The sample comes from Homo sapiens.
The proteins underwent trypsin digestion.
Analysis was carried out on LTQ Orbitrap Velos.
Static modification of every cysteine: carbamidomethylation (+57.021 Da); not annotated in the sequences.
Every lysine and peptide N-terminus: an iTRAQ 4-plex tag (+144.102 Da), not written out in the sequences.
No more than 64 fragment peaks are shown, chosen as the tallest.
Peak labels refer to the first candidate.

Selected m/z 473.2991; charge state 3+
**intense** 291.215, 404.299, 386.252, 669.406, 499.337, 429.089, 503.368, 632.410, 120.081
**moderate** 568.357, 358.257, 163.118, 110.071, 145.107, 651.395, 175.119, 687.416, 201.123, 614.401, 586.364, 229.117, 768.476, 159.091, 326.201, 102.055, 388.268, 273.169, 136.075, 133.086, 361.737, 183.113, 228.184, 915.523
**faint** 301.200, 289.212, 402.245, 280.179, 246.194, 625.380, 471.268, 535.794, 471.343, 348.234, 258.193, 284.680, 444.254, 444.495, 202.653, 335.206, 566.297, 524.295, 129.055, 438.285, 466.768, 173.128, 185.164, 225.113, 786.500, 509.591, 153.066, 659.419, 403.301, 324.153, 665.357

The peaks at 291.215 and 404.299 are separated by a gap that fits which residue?
The residue mass of leucine or isoleucine (L/I) is 113.084, which matches the gap of 113.084.

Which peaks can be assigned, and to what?
291.215 is y1 | 404.299 is y2 | 202.653 is y2²⁺ | 503.368 is y3 | 632.410 is y4 | 273.169 is b2 | 386.252 is b3 | 499.337 is b4 | 586.364 is b5 | 687.416 is b6 | 915.523 is b8 | 614.401 is y4-H2O | 568.357 is b5-H2O | 669.406 is b6-H2O | 768.476 is b7-H2O | 358.257 is a3 | 471.343 is a4 | 659.419 is a6 | 173.128 is internal IS-CO | 183.113 is internal IS-H2O | 201.123 is internal IS | 229.117 is internal VE | 102.055 is imm(E)

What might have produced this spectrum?
1) AGIISTVEVLK - firm

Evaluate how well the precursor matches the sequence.
Against the calculated m/z of 473.3005, the error is -2.9 ppm.

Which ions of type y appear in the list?
y1, y2, y3 and y4.

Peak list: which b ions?
b2, b3, b4, b5, b6 and b8.

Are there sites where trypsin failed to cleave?
The peptide contains none.